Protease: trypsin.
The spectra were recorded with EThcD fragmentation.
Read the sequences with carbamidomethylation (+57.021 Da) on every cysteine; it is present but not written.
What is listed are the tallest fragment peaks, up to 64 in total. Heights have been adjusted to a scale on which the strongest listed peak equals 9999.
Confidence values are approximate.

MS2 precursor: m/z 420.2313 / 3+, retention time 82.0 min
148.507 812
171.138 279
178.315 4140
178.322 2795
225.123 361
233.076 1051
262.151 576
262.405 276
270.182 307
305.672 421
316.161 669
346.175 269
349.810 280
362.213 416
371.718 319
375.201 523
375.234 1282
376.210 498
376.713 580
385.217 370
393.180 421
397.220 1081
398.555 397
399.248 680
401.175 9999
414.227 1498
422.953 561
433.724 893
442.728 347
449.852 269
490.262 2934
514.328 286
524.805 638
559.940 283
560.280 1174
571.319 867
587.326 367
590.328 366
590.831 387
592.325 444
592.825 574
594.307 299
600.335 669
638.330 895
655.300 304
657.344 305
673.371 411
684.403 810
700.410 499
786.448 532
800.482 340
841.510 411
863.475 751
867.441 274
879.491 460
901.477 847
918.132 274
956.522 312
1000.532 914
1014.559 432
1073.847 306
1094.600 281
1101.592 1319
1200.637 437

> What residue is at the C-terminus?
Arginine, i.e. R.

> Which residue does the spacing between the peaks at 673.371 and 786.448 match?
The match is leucine or isoleucine (L/I): gap 113.077, residue mass 113.084.

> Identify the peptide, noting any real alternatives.
ELHYLLDLSR (very high, 99%)

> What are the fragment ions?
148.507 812 [?]
171.138 279 [?]
178.315 4140 [?]
178.322 2795 [?]
225.123 361 [b2-18]
233.076 1051 [?]
262.151 576 [y2]
262.405 276 [?]
270.182 307 [?]
305.672 421 [?]
316.161 669 [?]
346.175 269 [?]
349.810 280 [?]
362.213 416 [?]
371.718 319 [?]
375.201 523 [?]
375.234 1282 [y3]
376.210 498 [b6-18^2]
376.713 580 [?]
385.217 370 [b6^2]
393.180 421 [?]
397.220 1081 [c3]
398.555 397 [?]
399.248 680 [?]
401.175 9999 [?]
414.227 1498 [prec-18^3]
422.953 561 [?]
433.724 893 [b7-18^2]
442.728 347 [b7^2]
449.852 269 [?]
490.262 2934 [y4]
514.328 286 [?]
524.805 638 [?]
559.940 283 [?]
560.280 1174 [c4]
571.319 867 [?]
587.326 367 [z5]
590.328 366 [?]
590.831 387 [?]
592.325 444 [?]
592.825 574 [?]
594.307 299 [?]
600.335 669 [?]
638.330 895 [b5-18]
655.300 304 [?]
657.344 305 [?]
673.371 411 [c5]
684.403 810 [?]
700.410 499 [z6]
786.448 532 [c6]
800.482 340 [?]
841.510 411 [?]
863.475 751 [z7]
867.441 274 [?]
879.491 460 [y7]
901.477 847 [c7]
918.132 274 [?]
956.522 312 [?]
1000.532 914 [z8]
1014.559 432 [c8]
1073.847 306 [?]
1094.600 281 [?]
1101.592 1319 [c9]
1200.637 437 [?]

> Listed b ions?
b6 and b7.

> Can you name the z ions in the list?
z5, z6, z7 and z8.